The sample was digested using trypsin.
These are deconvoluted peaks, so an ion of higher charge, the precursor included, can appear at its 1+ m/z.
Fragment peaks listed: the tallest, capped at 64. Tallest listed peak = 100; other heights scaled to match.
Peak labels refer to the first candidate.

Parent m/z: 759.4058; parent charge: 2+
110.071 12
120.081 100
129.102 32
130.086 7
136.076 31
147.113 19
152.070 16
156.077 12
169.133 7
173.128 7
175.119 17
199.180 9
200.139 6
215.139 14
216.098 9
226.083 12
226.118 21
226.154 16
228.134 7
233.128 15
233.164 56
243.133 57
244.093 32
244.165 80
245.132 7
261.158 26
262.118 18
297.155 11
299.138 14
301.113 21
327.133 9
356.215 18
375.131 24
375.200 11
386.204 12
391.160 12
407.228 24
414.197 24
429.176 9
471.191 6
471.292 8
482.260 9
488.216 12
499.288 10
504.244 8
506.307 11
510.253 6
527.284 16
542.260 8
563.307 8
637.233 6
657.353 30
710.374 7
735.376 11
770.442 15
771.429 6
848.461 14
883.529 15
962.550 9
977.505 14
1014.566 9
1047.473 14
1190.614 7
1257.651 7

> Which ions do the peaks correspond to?
| m/z | ion |
|---|---|
| 120.081 | F immonium |
| 129.102 | y1-18 |
| 130.086 | y1-17 |
| 147.113 | y1 |
| 226.154 | y2-18 |
| 233.164 | a2 |
| 244.165 | y2 |
| 261.158 | b2 |
| 301.113 | int. GEN |
| 375.131 | int. NEM |
| 375.200 | b3 |
| 391.160 | int. FNE |
| 414.197 | int. IGEN |
| 471.292 | y4 |
| 488.216 | int. NEML |
| 504.244 | b4 |
| 563.307 | y10-18^2 |
| 657.353 | y6 |
| 770.442 | y7 |
| 883.529 | y8 |
| 1014.566 | y9 |
| 1257.651 | y11 |

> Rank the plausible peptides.
LFNEMLIGENIPK (prob. 99%)

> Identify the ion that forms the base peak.
The annotation at m/z 120.081 is F immonium, which stands for the immonium ion of phenylalanine.

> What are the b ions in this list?
b2, b3 and b4.

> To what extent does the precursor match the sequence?
Theory gives m/z 759.4053; the error is then +0.7 ppm.